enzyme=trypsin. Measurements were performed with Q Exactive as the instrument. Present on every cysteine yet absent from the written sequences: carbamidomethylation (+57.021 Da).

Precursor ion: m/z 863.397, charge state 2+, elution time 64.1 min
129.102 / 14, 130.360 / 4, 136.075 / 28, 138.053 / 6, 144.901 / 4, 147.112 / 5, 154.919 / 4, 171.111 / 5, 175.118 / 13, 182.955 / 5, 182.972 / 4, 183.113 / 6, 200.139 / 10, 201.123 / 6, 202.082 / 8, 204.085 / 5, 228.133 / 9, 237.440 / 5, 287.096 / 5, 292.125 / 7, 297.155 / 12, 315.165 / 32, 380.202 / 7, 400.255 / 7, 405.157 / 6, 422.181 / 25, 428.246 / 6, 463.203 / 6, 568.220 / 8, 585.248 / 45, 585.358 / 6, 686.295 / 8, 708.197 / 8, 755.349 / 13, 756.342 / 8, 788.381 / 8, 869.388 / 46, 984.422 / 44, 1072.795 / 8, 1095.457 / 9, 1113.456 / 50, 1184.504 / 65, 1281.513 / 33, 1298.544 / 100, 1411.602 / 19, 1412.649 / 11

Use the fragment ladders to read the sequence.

From precursor m/z 863.397 and charge 2+, the neutral mass comes to 1724.779 Da.

Reading the y ions from the C-terminus, with water plus a proton (19.018) as the start:
y1 175.118: +156.100 = R
y3 422.181: +247.063 = a gap that fits C(+57.02) + S (order open)
y4 585.248: +163.067 = Y
y6 755.349: +170.101 = a gap that fits A + V, or G + L/I (order open)
y7 869.388: +114.039 = N
y8 984.422: +115.034 = D
y9 1113.456: +129.034 = E
y10 1184.504: +71.048 = A
y11 1298.544: +114.040 = N
The last y ion falls 427.24 short of MH+, which corresponds to an unread stretch

Here is the b series, read from the N-terminus and starting from a proton (1.007):
b2 201.123: +200.116 = a gap that fits L/I + S, or T + V (order open)
b3 315.165: +114.042 = N
b4 428.246: +113.081 = L/I

That gives [200.116]NLNAEDN[170.101]Y[247.063]R; these steps do not settle the rest. Leu and Ile weigh the same, so both are written L.

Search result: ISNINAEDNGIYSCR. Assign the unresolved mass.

IS accounts for the 200.116 gap (calc. 200.116).
GI accounts for the 170.101 gap (calc. 170.106).
SC[+57.0215] accounts for the 247.063 gap (calc. 247.063).
Total: 1724.779 Da calculated, 1724.779 Da from the precursor.

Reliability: 0.99
Peak labels: 175.118 is y1 +R | 422.181 is y3 +SC | 585.248 is y4 +Y | 755.349 is y6 +GI | 869.388 is y7 +N | 984.422 is y8 +D | 1113.456 is y9 +E | 1184.504 is y10 +A | 1298.544 is y11 +N | 1411.602 is y12 +I | 201.123 is b2 +IS | 315.165 is b3 +N | 428.246 is b4 +I | 405.157 is y3-NH3 | 568.220 is y4-NH3 | 1095.457 is y9-H2O | 1281.513 is y11-NH3 | 183.113 is b2-H2O | 297.155 is b3-H2O | 400.255 is a4 | 171.111 is int GI | 200.139 is int NI-CO | 202.082 is int SN | 228.133 is int NI | 287.096 is int DNG | 136.075 is Y immonium